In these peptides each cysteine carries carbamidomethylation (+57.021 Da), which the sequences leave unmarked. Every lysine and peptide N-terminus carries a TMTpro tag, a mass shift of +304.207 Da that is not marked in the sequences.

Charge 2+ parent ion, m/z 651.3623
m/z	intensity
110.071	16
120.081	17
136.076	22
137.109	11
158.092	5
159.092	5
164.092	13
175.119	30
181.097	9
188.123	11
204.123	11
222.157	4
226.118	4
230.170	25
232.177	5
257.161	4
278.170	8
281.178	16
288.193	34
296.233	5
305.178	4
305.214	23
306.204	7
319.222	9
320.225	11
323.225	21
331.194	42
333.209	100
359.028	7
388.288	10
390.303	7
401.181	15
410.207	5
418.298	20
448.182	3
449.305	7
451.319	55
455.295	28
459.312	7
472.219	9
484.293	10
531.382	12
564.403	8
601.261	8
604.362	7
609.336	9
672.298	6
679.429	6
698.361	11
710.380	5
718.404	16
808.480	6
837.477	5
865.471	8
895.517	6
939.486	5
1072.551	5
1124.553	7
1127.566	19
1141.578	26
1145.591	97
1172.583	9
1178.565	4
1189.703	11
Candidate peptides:
1) LGENFYVR - 0.99
Mods: only the fixed ones; Chemical formula: C54[13C]7H93N13[15N]2O16; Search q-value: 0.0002; Taxon: Mus musculus; Neutral mass: 1300.710 Da; Order not fixed by the main ion series: G2-E3, Y6-V7
Ions assigned: 175.119 [y1], 305.214 [whole tag], 136.076 [Y immonium], 418.298 [b1], 120.081 [F immonium], 718.404 [b4], 698.361 [y5], 865.471 [b5], 390.303 [a1], 604.362 [b3], 158.092 [y1-NH3], 837.477 [a5], 257.161 [y2-NH3]

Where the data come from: In terms of species, the sample is from Mus musculus. Recorded for this sample: material: chondrocytes; extract: total protein (unenriched); fraction: 07. The proteins were cleaved with trypsin. Instrument used: Orbitrap Fusion Lumos.